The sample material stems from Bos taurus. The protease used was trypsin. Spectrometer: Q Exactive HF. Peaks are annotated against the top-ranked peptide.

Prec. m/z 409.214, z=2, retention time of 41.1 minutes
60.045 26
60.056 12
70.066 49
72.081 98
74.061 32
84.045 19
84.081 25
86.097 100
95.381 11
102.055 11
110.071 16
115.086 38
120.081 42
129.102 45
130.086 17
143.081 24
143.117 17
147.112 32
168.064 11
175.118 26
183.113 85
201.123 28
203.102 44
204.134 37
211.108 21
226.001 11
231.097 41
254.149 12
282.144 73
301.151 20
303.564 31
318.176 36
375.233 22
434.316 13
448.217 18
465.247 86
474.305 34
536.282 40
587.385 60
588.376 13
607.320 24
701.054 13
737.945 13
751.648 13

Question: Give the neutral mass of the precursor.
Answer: Using (m/z − 1.00728) × 2, the mass is 816.413 Da.

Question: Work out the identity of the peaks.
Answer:
72.08  immonium V
465.25  y4+
183.11  a2+
282.14  b3+
129.10  y1-H2O+
120.08  immonium F
536.28  y5+
115.09  int(AA-CO)
204.13  y2+
318.18  y3+
147.11  y1+
84.08  immonium K-NH3
143.08  int(AA)
607.32  y6+
211.11  b2+
301.15  y3-NH3+
84.05  a1+
448.22  y4-NH3+
130.09  y1-NH3+
254.15  a3+

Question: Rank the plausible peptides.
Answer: {"(pyro)-QVAAFNGK": "99%"}